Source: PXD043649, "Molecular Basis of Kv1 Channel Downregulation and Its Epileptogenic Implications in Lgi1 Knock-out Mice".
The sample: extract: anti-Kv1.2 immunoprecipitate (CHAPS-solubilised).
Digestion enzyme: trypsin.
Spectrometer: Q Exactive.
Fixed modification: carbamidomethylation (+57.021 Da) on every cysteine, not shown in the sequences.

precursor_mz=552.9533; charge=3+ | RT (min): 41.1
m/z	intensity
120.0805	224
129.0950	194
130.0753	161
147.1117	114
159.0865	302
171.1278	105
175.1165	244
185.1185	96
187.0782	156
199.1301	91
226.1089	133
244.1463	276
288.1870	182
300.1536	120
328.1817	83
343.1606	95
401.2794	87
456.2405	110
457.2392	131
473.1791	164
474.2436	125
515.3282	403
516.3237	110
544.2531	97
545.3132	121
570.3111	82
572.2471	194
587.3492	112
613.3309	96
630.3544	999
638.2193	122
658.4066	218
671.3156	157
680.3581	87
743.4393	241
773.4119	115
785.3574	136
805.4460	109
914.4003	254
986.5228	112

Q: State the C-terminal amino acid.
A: Arginine, written R.

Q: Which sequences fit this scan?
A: M[+15.9949]TSHVVNEIDNILR
Estimated confidence: 0.99

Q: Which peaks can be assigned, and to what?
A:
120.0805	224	?
129.0950	194	?
130.0753	161	?
147.1117	114	?
159.0865	302	?
171.1278	105	?
175.1165	244	y1
185.1185	96	?
187.0782	156	?
199.1301	91	?
226.1089	133	?
244.1463	276	?
288.1870	182	?
300.1536	120	?
328.1817	83	?
343.1606	95	VNE internal
401.2794	87	?
456.2405	110	VNEI internal
457.2392	131	?
473.1791	164	b4
474.2436	125	?
515.3282	403	y4
516.3237	110	?
544.2531	97	a5
545.3132	121	?
570.3111	82	?
572.2471	194	b5
587.3492	112	?
613.3309	96	y5-NH3
630.3544	999	y5
638.2193	122	?
658.4066	218	?
671.3156	157	b6
680.3581	87	?
743.4393	241	y6
773.4119	115	?
785.3574	136	b7
805.4460	109	?
914.4003	254	b8
986.5228	112	y8

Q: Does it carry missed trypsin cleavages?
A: It has none.

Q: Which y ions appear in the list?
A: y1, y4, y5, y6 and y8.